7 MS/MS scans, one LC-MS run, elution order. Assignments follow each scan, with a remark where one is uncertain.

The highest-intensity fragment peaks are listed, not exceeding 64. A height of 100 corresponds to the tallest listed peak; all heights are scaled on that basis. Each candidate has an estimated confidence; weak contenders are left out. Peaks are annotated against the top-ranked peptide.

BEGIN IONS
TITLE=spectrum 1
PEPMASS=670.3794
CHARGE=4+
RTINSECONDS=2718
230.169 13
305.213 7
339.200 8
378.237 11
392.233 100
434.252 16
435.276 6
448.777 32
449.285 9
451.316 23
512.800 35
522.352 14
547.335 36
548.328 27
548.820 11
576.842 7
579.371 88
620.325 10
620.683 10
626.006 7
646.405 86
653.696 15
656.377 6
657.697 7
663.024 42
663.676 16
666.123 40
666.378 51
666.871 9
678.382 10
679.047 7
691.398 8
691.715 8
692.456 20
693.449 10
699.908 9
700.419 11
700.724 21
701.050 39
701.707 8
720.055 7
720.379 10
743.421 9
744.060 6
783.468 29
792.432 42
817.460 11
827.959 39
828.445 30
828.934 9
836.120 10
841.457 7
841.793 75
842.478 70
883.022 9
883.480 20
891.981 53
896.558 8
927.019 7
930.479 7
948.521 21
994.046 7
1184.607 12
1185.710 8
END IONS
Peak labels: none
Peptide call: not identified

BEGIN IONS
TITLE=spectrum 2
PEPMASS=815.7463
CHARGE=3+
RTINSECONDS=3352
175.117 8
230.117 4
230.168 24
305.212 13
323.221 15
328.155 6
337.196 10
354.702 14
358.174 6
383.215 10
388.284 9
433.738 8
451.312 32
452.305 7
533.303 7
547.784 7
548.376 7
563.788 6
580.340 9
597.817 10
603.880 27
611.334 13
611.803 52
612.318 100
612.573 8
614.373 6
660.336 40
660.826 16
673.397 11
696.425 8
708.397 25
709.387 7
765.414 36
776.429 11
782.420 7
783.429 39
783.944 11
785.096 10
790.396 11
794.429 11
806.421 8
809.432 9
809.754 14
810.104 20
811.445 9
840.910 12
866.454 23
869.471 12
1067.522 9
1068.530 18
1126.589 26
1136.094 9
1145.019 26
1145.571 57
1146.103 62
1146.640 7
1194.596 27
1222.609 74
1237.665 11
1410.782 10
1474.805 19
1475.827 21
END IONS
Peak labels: 451.312 is y1, 611.334 is y2, 708.397 is y3, 354.702 is y3^2, 765.414 is y4, 383.215 is y4^2, 866.454 is y5, 433.738 is y5^2, 1126.589 is y7, 563.788 is y7^2, 612.318 is y8^2, 673.397 is b3, 337.196 is b3^2, 1222.609 is b7, 611.803 is b7^2, 660.336 is b8^2, 790.396 is b10^2, 840.910 is b11^2, 809.754 is p-H2O^3, 358.174 is int PPY, 305.212 is cleaved tag
Peptide call: (tmtpro)-RPDFC(cam)LEPPYTGPC(cam)K(tmtpro)
Certainty: high, 99%
Mods: a TMTpro tag on the N-terminus, carbamidomethylation on C5, carbamidomethylation on C14 and a TMTpro tag on K15 | Share of listed intensity explained: 47%

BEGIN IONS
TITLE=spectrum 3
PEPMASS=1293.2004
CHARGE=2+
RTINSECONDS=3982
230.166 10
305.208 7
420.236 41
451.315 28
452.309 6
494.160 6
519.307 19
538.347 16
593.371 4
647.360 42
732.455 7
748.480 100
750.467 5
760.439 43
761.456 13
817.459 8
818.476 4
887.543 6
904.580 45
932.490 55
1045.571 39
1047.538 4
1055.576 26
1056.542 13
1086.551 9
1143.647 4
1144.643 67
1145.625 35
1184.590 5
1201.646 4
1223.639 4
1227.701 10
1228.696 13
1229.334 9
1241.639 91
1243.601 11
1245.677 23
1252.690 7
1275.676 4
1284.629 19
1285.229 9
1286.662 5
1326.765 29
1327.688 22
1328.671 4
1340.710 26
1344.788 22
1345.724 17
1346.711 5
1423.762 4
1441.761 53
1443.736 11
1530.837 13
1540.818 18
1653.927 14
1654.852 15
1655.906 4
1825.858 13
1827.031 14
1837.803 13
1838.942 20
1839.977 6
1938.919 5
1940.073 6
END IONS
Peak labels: 451.315 is y1, 538.347 is y2, 748.480 is y4, 904.580 is y5, 1055.576 is y6, 1241.639 is y8, 1340.710 is y9, 1441.761 is y10, 1540.818 is y11, 1653.927 is y12, 420.236 is b1, 519.307 is b2, 647.360 is b3, 760.439 is b4, 817.459 is b5, 932.490 is b6, 1045.571 is b7, 1144.643 is b8, 1245.677 is b9, 1344.788 is b10, 1530.837 is b12, 887.543 is y5-NH3, 1223.639 is y8-H2O, 1423.762 is y10-H2O, 1227.701 is b9-H2O, 1326.765 is b10-H2O, 732.455 is a4, 494.160 is int GEC(triox)R, 1228.696 is b9-H2O 13C
Peptide call: (tmtpro)-DVQIGDIVTVGEC(triox)RPLSK(tmtpro)
Certainty: fairly high, 90%
Mods: a TMTpro tag on the N-terminus, trioxidation on C13 and a TMTpro tag on K18 | Share of listed intensity explained: 72%

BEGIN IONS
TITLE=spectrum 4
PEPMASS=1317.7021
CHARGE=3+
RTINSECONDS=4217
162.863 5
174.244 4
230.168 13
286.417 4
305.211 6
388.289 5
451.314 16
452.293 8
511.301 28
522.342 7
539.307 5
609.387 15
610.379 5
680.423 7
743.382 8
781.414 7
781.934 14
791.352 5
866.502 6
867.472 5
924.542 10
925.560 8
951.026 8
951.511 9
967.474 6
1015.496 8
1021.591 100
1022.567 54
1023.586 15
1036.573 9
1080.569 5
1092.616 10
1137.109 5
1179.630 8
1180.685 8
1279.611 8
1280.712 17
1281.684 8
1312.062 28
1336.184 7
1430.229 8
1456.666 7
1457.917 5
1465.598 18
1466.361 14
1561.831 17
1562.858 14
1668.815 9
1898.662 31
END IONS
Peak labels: none
Peptide call: no confident match

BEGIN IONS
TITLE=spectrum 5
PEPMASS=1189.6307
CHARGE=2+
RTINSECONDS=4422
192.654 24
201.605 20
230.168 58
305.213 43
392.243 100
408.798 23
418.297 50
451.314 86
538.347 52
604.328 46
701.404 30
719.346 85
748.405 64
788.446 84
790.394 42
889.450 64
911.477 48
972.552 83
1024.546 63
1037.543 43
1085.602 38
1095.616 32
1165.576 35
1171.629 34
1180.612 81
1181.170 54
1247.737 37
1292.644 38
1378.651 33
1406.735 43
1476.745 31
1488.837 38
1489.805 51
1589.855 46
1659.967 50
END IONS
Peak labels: 451.314 is y1, 538.347 is y2, 701.404 is y3, 788.446 is y4, 972.552 is y6, 1488.837 is y10, 392.243 is b1, 604.328 is b3, 719.346 is b4, 790.394 is b5, 889.450 is b6, 1292.644 is b9, 1476.745 is b11, 1589.855 is b12, 1180.612 is p-NH3^2, 305.213 is cleaved tag
Peptide call: (tmtpro)-SPDDAVFQQIALSYSK(tmtpro) as its M+1 isotope
Certainty: fairly high, 85%
Alternatives: other (very low, 15%)
Mods: a TMTpro tag on the N-terminus and a TMTpro tag on K16 | Share of listed intensity explained: 54%

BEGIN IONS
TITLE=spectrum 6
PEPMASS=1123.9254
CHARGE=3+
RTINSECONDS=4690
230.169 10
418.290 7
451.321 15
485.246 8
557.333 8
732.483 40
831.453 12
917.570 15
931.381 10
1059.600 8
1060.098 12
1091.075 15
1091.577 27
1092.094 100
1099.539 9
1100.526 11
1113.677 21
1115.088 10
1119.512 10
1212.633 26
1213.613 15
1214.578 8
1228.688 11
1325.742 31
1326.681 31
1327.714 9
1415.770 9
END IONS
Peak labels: 451.321 is y1, 732.483 is y4, 917.570 is y6, 1113.677 is y8, 1099.539 is b7, 1212.633 is b8
Peptide call: (tmtpro)-TEFTQGMILPTMNGESVDPVGQPALK(tmtpro) as its M+1 isotope
Certainty: very low, 30%
Alternatives: (tmtpro)-TEFTQ(deam)GMILPTMNGESVDPVGQPALK(tmtpro) (very low, 25%); other (low, 45%)

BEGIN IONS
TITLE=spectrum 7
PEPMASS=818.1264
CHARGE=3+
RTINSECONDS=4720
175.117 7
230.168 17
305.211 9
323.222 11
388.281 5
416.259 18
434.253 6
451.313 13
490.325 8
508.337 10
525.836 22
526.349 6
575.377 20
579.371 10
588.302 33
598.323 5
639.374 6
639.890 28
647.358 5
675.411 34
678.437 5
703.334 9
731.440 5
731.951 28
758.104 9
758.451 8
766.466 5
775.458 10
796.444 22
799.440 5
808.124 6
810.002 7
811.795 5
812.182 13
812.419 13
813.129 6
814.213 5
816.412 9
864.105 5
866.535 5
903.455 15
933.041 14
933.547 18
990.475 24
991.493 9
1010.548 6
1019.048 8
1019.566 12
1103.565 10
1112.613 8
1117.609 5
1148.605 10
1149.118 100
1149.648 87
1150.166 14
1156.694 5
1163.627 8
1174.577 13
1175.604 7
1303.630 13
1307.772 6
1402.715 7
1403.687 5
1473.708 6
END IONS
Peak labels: 175.117 is y1, 416.259 is y4, 588.302 is y6, 703.334 is y7, 816.412 is y8, 903.455 is y9, 990.475 is y10, 1103.565 is y11, 1174.577 is y12, 1303.630 is y13, 1402.715 is y14, 434.253 is b1, 490.325 is b3^2, 525.836 is b4^2, 575.377 is b5^2, 639.890 is b6^2, 675.411 is b7^2, 731.951 is b8^2, 775.458 is b9^2, 933.041 is b12^2, 1019.048 is b14^2, 766.466 is b9-H2O^2, 810.002 is b10-H2O^2, 866.535 is b11-H2O^2, 1010.548 is b14-NH3^2, 305.211 is cleaved tag, 933.547 is b12^2 13C
Peptide call: (tmtpro)-EK(tmtpro)LAVEALSSLDGDLAGR
Certainty: high, 99%
Mods: a TMTpro tag on the N-terminus and a TMTpro tag on K2 | Share of listed intensity explained: 45%

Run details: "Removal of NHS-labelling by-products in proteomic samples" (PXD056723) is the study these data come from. Organisms in this study: Homo sapiens and Bos taurus. Sample details: strain: Expi293; material: cell line tryptic peptides; treatment: Tris quench. For digestion, trypsin was used. Tandem mass spectra were obtained on Orbitrap Ascend by means of HCD fragmentation.